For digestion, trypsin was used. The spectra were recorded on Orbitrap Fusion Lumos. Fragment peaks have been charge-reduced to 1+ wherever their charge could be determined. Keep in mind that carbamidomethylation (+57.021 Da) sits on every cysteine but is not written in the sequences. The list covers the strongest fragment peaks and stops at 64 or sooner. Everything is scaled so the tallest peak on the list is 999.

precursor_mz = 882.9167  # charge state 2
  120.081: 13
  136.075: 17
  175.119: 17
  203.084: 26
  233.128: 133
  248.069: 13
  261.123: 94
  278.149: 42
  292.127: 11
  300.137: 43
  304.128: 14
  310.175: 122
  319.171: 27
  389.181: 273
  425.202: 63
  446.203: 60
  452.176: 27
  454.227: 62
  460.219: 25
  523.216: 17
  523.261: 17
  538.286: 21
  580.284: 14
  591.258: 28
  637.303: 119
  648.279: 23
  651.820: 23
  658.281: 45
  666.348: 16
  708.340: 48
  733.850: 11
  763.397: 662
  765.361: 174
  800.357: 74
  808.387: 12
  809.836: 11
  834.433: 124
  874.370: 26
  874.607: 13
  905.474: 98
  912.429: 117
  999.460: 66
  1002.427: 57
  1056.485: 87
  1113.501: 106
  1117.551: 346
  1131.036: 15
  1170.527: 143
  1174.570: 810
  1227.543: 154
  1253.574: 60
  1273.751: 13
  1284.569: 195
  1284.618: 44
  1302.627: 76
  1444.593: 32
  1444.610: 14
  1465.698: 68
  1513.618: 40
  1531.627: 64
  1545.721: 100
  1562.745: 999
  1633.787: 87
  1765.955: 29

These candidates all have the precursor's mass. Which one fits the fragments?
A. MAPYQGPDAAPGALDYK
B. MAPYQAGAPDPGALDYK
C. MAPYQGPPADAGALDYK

A, peptide MAPYQGPDAAPGALDYK. Tally of matched b and y ions: 20 for A, 16 for B and 16 for C.

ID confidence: 0.99
Fragment assignments:
mz,ion
310.175,y2+ +YK
425.202,y3+ +D
538.286,y4+ +L
666.348,y6+ +GA
763.397,y7+ +P
834.433,y8+ +A
905.474,y9+ +A
1117.551,y11+ +PD
1174.570,y12+ +G
1302.627,y13+ +Q
651.820,y13++
1465.698,y14+ +Y
1562.745,y15+ +P
1633.787,y16+ +A
203.084,b2+ +MA
300.137,b3+ +P
591.258,b5+ +YQ
648.279,b6+ +G
1002.427,b10+
1227.543,b13+ +PGA
1284.618,y13-H2O+
1545.721,y15-NH3+
808.387,y16-H2O++
233.128,int(PY-CO)
261.123,int(PY)
292.127,int(YQ)
389.181,int(PYQ)
446.203,int(PYQG)
454.227,int(PGALD)
460.219,int(APYQ)
658.281,int(PYQGPD)
136.075,immonium Y